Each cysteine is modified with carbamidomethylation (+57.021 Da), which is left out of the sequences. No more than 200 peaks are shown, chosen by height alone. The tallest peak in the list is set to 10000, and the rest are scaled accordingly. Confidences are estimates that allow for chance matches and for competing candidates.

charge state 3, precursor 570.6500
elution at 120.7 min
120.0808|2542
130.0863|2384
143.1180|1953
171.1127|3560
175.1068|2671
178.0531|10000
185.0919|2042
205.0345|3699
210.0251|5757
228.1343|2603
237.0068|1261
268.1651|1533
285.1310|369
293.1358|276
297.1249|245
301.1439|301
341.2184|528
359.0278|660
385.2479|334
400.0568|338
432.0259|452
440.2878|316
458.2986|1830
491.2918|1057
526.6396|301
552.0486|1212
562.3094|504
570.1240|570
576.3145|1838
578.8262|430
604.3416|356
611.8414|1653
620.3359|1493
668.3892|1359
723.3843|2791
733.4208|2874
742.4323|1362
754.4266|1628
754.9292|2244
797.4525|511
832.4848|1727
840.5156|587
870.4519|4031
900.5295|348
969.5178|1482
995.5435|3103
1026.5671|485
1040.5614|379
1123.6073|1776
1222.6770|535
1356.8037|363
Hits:
- TTATIVQYVLESTRK (confidence 0.99)
Modifications: none
Mass error: -4.5 ppm
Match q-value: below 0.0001
Protein match: Hypoxia up-regulated protein 1 (CELE_T14G8.3, Q22515)
Residues: 230-244
Species: Caenorhabditis elegans
Annotation: 130.0863 (y1-17); 175.1068 (a2); 185.0919 (b2-18); 341.2184 (internal-IVQ); 491.2918 (y4); 562.3094 (y9^2); 611.8414 (y10^2); 620.3359 (y5); 668.3892 (y11^2); 733.4208 (y6); 754.4266 (y13^2); 754.9292 (y13^2 13C); 832.4848 (y7); 995.5435 (y8); 1123.6073 (y9); 1222.6770 (y10)

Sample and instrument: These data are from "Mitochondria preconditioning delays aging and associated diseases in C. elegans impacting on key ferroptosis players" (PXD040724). Sampled organism(s): Caenorhabditis elegans. The sample: material: whole worms; extract: tryptic digest of worm lysate. The protease here was trypsin. For these measurements the instrument was Q Exactive.